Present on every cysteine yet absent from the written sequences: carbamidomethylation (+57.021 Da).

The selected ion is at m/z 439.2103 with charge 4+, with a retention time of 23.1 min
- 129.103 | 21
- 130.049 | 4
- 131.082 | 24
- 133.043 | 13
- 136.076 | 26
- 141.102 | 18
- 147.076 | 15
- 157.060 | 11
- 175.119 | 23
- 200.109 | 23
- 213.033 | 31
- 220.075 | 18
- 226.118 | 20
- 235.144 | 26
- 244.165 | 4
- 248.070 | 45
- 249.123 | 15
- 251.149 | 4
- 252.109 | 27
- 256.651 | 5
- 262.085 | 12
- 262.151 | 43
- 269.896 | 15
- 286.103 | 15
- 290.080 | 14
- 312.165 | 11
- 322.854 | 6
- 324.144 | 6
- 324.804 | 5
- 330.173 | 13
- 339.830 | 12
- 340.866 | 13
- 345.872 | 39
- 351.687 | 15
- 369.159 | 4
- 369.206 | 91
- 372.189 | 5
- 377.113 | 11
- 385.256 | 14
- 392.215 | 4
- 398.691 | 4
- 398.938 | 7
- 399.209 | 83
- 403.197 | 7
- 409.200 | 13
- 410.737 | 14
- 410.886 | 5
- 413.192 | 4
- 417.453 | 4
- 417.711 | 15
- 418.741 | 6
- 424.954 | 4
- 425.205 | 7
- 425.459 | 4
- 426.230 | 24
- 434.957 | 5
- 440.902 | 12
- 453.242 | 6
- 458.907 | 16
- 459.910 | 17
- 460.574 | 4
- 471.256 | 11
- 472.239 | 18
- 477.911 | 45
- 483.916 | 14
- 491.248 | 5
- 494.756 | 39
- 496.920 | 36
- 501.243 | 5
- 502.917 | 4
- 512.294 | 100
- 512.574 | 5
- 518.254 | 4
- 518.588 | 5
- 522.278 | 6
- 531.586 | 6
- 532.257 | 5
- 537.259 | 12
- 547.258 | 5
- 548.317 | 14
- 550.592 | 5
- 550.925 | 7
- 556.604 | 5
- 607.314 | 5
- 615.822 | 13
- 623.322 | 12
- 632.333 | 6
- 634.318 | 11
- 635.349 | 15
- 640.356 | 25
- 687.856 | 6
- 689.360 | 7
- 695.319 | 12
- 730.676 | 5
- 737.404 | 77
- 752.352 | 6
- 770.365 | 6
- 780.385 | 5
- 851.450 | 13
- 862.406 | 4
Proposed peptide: SCEFK(+114.04)HNPQLHSR 0.99
Modifications: a diglycine remnant of ubiquitin on K5; Chemical formula: C73H112N26O23S; Calculated mass: 1752.8114 Da; Mass error: +0.4 ppm; Source protein: Glioma pathogenesis-related protein 1 (Glipr1, Q9CWG1); Location: 74-86; Taxon: Mus musculus; Measured neutral mass: 1752.812 Da; Residues the ladder does not order: none
Ions assigned:
133.043	imm C(cam)
175.119	y1
200.109	y3²⁺
220.075	a2
226.118	internal PQ
248.070	b2
251.149	internal LH
252.109	internal HN
256.651	y4²⁺
262.085	internal CE-CO
262.151	y2
290.080	internal CE
312.165	y5-NH3²⁺
330.173	y8³⁺
369.206	y6²⁺
377.113	b3
399.209	y3
410.886	y9³⁺
417.453	y12⁴⁺
417.711	y7-NH3²⁺
426.230	y7²⁺
434.957	precursor-NH3⁴⁺
453.242	internal NPQL
459.910	y10³⁺
494.756	y8²⁺
502.917	y11³⁺
512.294	y4
607.314	y9-NH3²⁺
615.822	y9²⁺
623.322	y5-NH3
640.356	y5
689.360	y10²⁺
737.404	y6
851.450	y7

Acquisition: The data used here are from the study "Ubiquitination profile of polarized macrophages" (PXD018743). The origin of the sample is Mus musculus. Sample conditions: material: macrophages; treatment: vehicle (PBS); extract: K-ε-GG ubiquitin remnant peptide enrichment. The proteins had been digested by trypsin. MS/MS on Q Exactive, fragmentation by HCD.